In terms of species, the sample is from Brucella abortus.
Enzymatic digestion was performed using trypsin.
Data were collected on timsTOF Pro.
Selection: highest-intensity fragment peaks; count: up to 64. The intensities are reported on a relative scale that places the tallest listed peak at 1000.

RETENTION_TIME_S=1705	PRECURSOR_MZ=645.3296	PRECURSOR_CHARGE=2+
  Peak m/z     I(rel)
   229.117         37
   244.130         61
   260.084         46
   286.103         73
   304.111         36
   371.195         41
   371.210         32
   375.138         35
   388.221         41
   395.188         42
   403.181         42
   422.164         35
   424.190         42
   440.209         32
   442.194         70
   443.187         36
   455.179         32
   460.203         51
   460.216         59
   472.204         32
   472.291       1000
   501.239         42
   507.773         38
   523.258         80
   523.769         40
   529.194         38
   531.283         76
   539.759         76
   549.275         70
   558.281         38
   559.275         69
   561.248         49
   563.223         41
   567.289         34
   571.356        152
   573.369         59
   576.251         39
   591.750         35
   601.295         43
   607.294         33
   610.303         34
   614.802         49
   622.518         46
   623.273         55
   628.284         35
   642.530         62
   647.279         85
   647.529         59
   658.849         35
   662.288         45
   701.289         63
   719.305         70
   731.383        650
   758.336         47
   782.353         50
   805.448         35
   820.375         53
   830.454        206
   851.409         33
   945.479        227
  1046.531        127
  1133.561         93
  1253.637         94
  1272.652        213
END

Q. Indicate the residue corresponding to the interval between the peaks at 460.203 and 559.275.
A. Gap of 99.072 observed, consistent with residue mass 99.068 for valine (V).

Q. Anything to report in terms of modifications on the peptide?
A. Yes, as follows: carbamidomethylation on C7.

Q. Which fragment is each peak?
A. y4 = 472.291 | y6 = 731.383 | y8 = 945.479 | y7 = 830.454 | y5 = 571.356 | y9 = 1046.531 | y10 = 1133.561 | b7 = 719.305 | b5-H2O = 442.194 | b6 = 559.275 | b7-H2O = 701.289 | b3 = 244.130 | b5 = 460.203 | int VSTD = 403.181 | y9 2+ = 523.769 | y10-H2O 2+ = 558.281 | y10 2+ = 567.289

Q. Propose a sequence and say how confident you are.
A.
1. GVSTDVC[Carbamidomethyl]VPISR	high

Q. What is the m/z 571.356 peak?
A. For m/z 571.356, the assignment is y5: the last 5 residues (VPISR), charge 1+.

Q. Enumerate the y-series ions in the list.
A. y4, y5, y6, y7, y8, y9 and y10.

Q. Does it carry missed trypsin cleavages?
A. No, none.